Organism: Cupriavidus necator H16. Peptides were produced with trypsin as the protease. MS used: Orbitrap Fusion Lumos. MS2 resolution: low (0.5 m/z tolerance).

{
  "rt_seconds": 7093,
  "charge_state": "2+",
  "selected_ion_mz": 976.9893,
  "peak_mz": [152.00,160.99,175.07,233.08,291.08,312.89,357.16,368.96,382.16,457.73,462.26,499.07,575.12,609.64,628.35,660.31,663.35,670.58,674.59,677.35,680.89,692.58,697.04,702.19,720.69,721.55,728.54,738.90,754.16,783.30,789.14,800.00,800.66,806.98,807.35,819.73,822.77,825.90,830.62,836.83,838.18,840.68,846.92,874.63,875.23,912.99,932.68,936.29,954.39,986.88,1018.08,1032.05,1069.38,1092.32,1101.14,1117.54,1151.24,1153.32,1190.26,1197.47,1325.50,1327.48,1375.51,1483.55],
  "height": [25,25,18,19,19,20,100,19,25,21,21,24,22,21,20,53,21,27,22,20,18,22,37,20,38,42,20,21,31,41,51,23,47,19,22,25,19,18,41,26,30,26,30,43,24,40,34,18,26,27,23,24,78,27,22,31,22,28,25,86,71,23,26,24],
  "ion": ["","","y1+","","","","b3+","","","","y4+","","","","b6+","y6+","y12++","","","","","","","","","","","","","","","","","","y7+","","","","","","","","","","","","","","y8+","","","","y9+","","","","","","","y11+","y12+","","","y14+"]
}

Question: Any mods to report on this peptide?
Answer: None.

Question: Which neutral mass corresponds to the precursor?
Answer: M = (m/z − 1.00728) × 2 = 1951.964 Da.

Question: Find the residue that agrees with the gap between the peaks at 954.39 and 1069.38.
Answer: Taking the difference yields 114.99, in agreement with aspartate (D), residue mass 115.03.

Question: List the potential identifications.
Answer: LQDLGTQGADFFPTSSIR [0.99]

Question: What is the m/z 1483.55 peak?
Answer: The annotation at m/z 1483.55 is y14+, which stands for the last 14 residues (GTQGADFFPTSSIR), charge 1+.

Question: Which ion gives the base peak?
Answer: The signal at m/z 357.16 is annotated b3+: the first 3 residues (LQD), charge 1+.

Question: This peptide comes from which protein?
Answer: Putative iron transport protein (iucA, Q7WXK2), residues 276 to 293; it is shared, with other genes numbering 1.